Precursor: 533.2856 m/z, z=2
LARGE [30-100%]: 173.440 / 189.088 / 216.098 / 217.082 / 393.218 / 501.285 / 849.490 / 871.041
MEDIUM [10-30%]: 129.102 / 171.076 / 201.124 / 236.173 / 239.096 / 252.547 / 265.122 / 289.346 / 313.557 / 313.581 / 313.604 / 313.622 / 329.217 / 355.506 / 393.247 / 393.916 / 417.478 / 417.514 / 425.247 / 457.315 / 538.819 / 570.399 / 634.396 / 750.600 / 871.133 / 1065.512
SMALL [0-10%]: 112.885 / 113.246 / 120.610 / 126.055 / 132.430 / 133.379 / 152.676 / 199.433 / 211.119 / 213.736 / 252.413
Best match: SESQLKKM[Oxidation]V
Match confidence: 99%
Mods: oxidation on M8; Molecular formula: C44H80N12O16S; Bonds covered: 4 of 8; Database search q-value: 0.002; Measured neutral mass: 1064.557 Da; Order not fixed by the main ion series: S1-E2, S3-Q4, L5-K6, M8-V9
What each peak is: 189.088 a2; 201.124 y2-CH4SO; 217.082 b2; 265.122 y2; 329.217 y3-CH4SO; 393.218 y3; 393.247 y7-CH4SO(2+); 425.247 y7(2+); 457.315 y4-CH4SO; 501.285 prec-CH4SO(2+); 570.399 y5-CH4SO; 634.396 y5; 849.490 y7

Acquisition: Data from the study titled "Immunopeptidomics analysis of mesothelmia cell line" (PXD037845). Species of origin: Homo sapiens. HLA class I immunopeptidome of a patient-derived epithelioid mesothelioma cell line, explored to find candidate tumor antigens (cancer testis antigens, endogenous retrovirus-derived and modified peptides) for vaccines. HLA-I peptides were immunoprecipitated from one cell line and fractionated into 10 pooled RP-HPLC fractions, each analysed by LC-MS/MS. The peptides went into the measurement without being digested by a protease. The mass spectrometer was Orbitrap Fusion.